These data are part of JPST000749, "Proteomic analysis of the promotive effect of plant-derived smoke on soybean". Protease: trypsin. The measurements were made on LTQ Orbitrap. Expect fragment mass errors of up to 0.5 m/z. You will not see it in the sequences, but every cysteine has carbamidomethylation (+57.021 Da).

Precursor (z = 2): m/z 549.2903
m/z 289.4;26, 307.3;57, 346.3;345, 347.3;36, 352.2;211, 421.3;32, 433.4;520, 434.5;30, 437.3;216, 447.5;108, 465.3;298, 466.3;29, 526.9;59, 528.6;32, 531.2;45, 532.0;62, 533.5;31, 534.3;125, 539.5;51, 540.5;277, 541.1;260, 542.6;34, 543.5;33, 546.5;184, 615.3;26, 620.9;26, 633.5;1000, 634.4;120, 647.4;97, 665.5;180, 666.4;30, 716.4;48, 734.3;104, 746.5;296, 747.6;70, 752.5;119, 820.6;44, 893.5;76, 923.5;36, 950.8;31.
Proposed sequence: FGFISLSGNR (confidence 99%)
Monoisotopic mass: 1096.5665 Da
Bonds covered: 9 of 9
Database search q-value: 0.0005
Measured neutral mass: 1096.566 Da
Matched peaks:
m/z 289.4;26 (y2+), 307.3;57 (none), 346.3;345 (y3+), 347.3;36 (none), 352.2;211 (b3+), 421.3;32 (none), 433.4;520 (y4+), 434.5;30 (y4+ M+1), 437.3;216 (a4+), 447.5;108 (b4-H2O+ or y8++), 465.3;298 (b4+), 466.3;29 (b4+ M+1), 526.9;59 (none), 528.6;32 (none), 531.2;45 (none), 532.0;62 (none), 533.5;31 (none), 534.3;125 (b5-H2O+), 539.5;51 (none), 540.5;277 (precursor-H2O++), 541.1;260 (none), 542.6;34 (none), 543.5;33 (none), 546.5;184 (y5+), 615.3;26 (y6-H2O+), 620.9;26 (none), 633.5;1000 (y6+), 634.4;120 (y6+ M+1), 647.4;97 (b6-H2O+), 665.5;180 (b6+), 666.4;30 (b6+ M+1), 716.4;48 (none), 734.3;104 (b7-H2O+), 746.5;296 (y7+), 747.6;70 (y7+ M+1), 752.5;119 (b7+), 820.6;44 (none), 893.5;76 (y8+), 923.5;36 (b9+), 950.8;31 (y9+).